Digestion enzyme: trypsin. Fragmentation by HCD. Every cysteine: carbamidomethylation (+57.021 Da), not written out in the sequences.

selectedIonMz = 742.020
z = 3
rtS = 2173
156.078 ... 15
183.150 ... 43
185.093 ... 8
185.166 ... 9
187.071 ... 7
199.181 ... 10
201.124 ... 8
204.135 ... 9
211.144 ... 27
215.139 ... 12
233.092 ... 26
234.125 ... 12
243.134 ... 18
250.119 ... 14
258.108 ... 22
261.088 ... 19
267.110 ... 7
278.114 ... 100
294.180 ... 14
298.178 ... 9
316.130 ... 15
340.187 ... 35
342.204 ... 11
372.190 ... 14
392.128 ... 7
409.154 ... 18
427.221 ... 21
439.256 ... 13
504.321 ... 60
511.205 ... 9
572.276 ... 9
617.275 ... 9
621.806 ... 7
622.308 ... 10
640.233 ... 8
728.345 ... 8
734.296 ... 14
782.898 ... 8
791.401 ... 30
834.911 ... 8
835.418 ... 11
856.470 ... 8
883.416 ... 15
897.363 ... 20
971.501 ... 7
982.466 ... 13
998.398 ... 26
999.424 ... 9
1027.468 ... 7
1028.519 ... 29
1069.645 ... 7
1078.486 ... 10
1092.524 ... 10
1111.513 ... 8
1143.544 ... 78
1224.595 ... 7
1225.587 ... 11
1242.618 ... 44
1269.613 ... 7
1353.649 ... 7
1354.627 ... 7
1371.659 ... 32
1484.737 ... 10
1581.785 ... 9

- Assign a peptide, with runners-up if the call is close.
  YNMFSPIEVN[Deamidated]GDNTHPLFK
Posterior probability: 0.99

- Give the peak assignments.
  294.180: y2
204.135: y3++
504.321: y4
856.470: y7
971.501: y8
1028.519: y9
1143.544: y10
572.276: y10++
1242.618: y11
621.806: y11++
1371.659: y12
1484.737: y13
1581.785: y14
791.401: y14++
834.911: y15++
278.114: b2
409.154: b3
1224.595: y11-H2O
1225.587: y11-NH3
1353.649: y12-H2O
1354.627: y12-NH3
782.898: y14-NH3++
261.088: b2-NH3
392.128: b3-NH3
250.119: a2
183.150: int(PI-CO)
185.093: int(SP)
211.144: int(PI)
215.139: int(IE-CO)
243.134: int(IE)
298.178: int(SPI)
340.187: int(PIE)
342.204: int(IEV)
427.221: int(SPIE)
439.256: int(PIEV)
835.418: y15++ isotope